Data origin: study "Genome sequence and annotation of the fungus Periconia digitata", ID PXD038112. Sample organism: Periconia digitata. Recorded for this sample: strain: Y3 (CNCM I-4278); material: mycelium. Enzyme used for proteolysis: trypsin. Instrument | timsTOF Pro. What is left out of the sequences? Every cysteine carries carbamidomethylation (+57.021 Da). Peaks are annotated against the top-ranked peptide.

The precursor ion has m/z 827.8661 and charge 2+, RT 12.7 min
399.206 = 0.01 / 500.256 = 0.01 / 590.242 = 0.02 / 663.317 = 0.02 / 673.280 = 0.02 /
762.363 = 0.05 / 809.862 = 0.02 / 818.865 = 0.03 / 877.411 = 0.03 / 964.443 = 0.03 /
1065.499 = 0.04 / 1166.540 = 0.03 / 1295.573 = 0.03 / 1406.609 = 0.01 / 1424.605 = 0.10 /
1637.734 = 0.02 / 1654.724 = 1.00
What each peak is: y3 (399.206), y4 (500.256), y5 (663.317), y7 (877.411), y8 (964.443), y9 (1065.499), y10 (1166.540), y11 (1295.573), y12 (1424.605), y13(2+) (762.363), b5 (590.242), y12-H2O (1406.609), b6-H2O (673.280), prec-H2O(2+) (818.865), prec (1654.724)
Interpretation: MVEETTSDVYTHSR
Reliability: 99%
Not ruled out: none found
Monoisotopic mass: 1653.7305 Da | Mass error: -7.7 ppm | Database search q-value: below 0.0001 | Protein: Dynamin-type G domain-containing protein (PDIGIT_LOCUS5686, A0A9W4XIA1) | Position in protein: 598-611 | Protein's organism: Periconia digitata | Neutral mass: 1653.718 Da